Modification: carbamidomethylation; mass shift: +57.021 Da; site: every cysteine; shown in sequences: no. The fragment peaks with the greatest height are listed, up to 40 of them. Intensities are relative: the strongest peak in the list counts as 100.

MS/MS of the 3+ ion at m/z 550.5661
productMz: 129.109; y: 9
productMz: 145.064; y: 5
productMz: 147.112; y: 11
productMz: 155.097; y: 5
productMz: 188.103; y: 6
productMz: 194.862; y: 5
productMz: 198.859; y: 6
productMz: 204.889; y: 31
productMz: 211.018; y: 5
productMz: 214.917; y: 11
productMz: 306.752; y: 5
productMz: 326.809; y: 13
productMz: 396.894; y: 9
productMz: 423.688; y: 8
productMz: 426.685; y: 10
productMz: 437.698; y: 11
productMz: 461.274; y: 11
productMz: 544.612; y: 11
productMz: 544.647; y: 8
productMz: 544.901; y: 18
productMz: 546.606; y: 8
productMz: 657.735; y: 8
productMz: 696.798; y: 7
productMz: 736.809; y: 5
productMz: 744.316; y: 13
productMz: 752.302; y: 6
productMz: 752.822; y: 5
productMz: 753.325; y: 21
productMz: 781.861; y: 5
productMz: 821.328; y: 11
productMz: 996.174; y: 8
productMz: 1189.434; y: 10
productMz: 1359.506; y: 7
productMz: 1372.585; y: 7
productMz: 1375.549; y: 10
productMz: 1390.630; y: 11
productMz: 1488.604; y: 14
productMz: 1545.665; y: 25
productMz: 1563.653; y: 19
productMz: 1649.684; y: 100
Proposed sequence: SGDSEVYQLGDVSQK with a calcium ion in place of two protons (+37.947 Da) (unlocalised)
Chance of being right: 0.30
Neutral mass: 1648.676 Da
Fragment assignments: {"147.112": "y1", "461.274": "y4", "544.901": "p-NH3³⁺", "744.316": "y13-H2O²⁺", "753.325": "y13²⁺", "1189.434": "b11", "1372.585": "y12-H2O", "1375.549": "b13", "1390.630": "y12", "1488.604": "y13-NH3", "1545.665": "y14-NH3"}

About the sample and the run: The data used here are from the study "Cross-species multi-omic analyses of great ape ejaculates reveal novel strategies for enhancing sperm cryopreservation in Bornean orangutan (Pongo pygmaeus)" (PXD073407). Organisms in this study: Pan troglodytes and Pongo pygmaeus. Ejaculates were centrifuged to separate seminal plasma from PBS-washed sperm. Proteins were run on 10% SDS-PAGE and each lane cut into 4 slices, then reduced, alkylated and digested with Lys-C/trypsin. Peptides were desalted and analysed by LC-MS/MS on an Orbitrap Fusion and searched against human SwissProt with Mascot. Experimental condition: material: sperm cells. The peptides result from digestion with trypsin. Instrument of acquisition: Orbitrap Fusion.